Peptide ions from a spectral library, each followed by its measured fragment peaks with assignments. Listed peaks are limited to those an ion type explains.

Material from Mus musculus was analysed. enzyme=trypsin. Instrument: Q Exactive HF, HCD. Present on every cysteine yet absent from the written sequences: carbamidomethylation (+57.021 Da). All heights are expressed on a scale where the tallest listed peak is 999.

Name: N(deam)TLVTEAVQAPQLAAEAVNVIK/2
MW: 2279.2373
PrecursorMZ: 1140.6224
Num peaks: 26
129.102 90 y1-H2O+
147.113 124 y1+
171.112 91 int(AV)
197.128 106 int(TL-H2O)
215.138 98 int(TL)
217.081 99 b2+
226.118 89 int(PQ)
302.132 134 int(TEA)
312.155 355 b3-H2O+
330.165 301 b3+
410.237 82 int(APQL)
429.235 447 b4+
473.305 84 y4+
641.307 111 b6-H2O+
659.334 88 b6+
712.354 134 b7-H2O+
730.355 430 b7+
811.409 86 b8-H2O+
829.422 96 b8+
914.536 93 y9+
1027.621 108 y10+
1028.517 213 b10+
1252.716 999 y12+
1323.765 321 y13+
1434.771 133 y14-NH3+
1451.809 139 y14+
Confidence: near certain, 99%